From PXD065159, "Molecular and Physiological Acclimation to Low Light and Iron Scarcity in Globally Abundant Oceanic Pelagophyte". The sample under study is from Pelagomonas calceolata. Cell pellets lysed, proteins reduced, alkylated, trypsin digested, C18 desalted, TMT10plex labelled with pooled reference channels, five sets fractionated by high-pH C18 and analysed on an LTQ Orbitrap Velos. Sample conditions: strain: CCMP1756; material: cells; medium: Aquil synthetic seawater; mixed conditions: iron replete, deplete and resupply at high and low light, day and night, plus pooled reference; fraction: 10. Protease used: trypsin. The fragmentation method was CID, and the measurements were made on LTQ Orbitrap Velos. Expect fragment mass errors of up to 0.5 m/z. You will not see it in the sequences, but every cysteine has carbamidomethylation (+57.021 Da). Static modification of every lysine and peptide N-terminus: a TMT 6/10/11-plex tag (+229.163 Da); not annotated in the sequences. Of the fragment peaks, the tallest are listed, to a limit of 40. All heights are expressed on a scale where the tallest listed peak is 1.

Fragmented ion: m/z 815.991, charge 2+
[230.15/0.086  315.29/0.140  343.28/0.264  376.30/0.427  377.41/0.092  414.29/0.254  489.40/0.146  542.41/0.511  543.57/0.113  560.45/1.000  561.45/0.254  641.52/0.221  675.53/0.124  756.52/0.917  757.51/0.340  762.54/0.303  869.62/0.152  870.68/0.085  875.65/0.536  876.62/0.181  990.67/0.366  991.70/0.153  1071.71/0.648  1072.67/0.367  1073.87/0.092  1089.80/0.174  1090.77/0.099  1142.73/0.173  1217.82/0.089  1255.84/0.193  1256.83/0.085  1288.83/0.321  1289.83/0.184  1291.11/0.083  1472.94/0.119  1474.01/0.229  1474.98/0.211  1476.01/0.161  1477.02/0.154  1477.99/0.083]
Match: IAQVDISDAIK
How sure: 99%
Competing matches: -
PTMs: only the fixed ones | Explained intensity: 88% | Bonds covered: 10 of 10 | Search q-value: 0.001 | Protein match: ATPase F1/V1/A1 complex alpha/beta subunit N-terminal domain-containing protein (PCAL00307_LOCUS3407, A0A7S4E463) | Order taken from the database: none
Explained peaks:
[230.15/0.086[unknown]  315.29/0.140[a_1]  343.28/0.264[b_1]  376.30/0.427[y_1]  377.41/0.092[y_1 M+1]  414.29/0.254[b_2]  489.40/0.146[y_2]  542.41/0.511[b_3]  543.57/0.113[b_3 M+1]  560.45/1.000[y_3]  561.45/0.254[y_3 M+1]  641.52/0.221[b_4]  675.53/0.124[y_4]  756.52/0.917[b_5]  757.51/0.340[b_5 M+1]  762.54/0.303[y_5]  869.62/0.152[b_6]  870.68/0.085[b_6 M+1]  875.65/0.536[y_6]  876.62/0.181[y_6 M+1]  990.67/0.366[y_7]  991.70/0.153[y_7 M+1]  1071.71/0.648[b_8]  1072.67/0.367[b_8 M+1]  1073.87/0.092[unknown]  1089.80/0.174[y_8]  1090.77/0.099[y_8 M+1]  1142.73/0.173[b_9]  1217.82/0.089[y_9]  1255.84/0.193[b_10]  1256.83/0.085[b_10 M+1]  1288.83/0.321[y_10]  1289.83/0.184[y_10 M+1]  1291.11/0.083[unknown]  1472.94/0.119[unknown]  1474.01/0.229[unknown]  1474.98/0.211[unknown]  1476.01/0.161[unknown]  1477.02/0.154[unknown]  1477.99/0.083[unknown]]